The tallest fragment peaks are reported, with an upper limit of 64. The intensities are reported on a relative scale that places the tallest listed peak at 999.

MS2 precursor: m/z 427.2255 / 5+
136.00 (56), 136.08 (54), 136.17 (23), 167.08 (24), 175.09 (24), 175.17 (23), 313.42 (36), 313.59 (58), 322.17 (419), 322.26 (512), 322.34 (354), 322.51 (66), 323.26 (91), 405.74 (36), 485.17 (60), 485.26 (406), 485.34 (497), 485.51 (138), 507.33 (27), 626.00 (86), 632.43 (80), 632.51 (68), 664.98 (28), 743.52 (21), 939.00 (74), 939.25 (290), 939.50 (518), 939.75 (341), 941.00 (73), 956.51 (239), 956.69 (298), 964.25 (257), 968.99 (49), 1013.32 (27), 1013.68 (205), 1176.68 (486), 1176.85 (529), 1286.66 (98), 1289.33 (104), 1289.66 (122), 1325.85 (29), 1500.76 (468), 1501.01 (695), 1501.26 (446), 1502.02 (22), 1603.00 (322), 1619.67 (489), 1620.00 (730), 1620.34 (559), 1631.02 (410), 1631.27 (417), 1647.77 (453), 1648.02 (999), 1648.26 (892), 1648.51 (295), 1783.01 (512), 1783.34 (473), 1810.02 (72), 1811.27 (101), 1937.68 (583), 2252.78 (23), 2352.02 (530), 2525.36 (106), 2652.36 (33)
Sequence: [+57.0215]-HKPFFNKYRPQFYFR [0.70] or H[+57.0215]KPFFNKYRPQFYFR [0.15] or other [0.15]
The doubt is over which residue is modified.
Neutral mass: 2131.091 Da
Peaks accounted for for the first candidate:
immonium Y 136.00
a1 167.08
y1 175.09
y2 322.26
y3 485.34
y7 2+ 507.33
y4 632.43
y5-NH3 743.52
b7 956.69
y7 1013.68
y8 1176.85
b11 1501.01
b12 1648.02
y13 1810.02
b13 1811.27

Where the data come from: Organisms in this study: Mycoplasmoides genitalium G37 and Mycoplasma mycoides subsp. capri str. GM12. The sample: strain: JCVI-Syn3A; material: membrane-enriched cell fraction; genotype: synthetic minimal genome; medium: SP4 medium with 3 mg/mL maltose; time: stationary phase; extract: trypsin/Lys-C digest, C18 cleanup. The digest was prepared with trypsin. Spectra were acquired on LTQ Orbitrap Velos Pro. MS2 resolution: low (0.5 m/z tolerance).